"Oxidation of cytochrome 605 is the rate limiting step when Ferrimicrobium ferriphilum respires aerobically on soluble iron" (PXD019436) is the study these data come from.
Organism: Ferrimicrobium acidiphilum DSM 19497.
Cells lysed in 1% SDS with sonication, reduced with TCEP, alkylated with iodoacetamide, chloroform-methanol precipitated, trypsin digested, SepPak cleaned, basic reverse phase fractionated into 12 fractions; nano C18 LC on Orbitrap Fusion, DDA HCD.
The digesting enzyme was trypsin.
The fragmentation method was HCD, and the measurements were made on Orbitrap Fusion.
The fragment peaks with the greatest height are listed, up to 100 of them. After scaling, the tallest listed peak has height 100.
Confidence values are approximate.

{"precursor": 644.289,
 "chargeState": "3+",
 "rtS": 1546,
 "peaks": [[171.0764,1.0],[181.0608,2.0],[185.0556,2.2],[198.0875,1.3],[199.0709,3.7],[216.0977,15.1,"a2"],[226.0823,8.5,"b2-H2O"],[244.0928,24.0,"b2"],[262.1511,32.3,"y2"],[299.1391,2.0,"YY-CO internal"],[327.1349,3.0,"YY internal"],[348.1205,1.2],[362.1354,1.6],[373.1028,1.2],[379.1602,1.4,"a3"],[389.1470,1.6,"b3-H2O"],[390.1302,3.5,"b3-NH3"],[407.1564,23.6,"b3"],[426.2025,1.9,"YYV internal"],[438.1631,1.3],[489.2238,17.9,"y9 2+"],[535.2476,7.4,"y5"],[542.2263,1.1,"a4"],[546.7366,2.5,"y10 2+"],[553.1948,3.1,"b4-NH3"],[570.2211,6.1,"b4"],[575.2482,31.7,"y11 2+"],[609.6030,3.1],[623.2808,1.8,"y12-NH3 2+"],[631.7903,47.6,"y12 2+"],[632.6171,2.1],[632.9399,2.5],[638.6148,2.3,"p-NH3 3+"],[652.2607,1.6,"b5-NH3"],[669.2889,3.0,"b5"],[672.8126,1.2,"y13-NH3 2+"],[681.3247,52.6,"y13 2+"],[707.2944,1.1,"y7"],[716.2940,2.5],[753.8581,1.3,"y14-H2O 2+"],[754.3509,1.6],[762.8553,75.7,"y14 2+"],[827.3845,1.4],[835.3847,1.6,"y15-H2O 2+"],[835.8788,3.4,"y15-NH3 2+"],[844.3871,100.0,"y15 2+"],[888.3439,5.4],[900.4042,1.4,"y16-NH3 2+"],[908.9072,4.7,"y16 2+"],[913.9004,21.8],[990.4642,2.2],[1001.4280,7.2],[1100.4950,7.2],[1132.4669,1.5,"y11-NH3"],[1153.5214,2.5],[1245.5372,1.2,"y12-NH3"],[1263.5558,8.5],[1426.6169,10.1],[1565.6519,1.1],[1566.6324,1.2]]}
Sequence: NEYYVLGDNRGN[+0.9840]SADSR - 0.95
Molecular formula: C79H119N25O32
Matched intensity: 84%
Bond coverage: 11 of 16
Protein match: Signal peptidase I (sipT, A0A0D8FXK4)
Residues: 152-168
Species: Ferrimicrobium acidiphilum
Observed mass: 1929.845 Da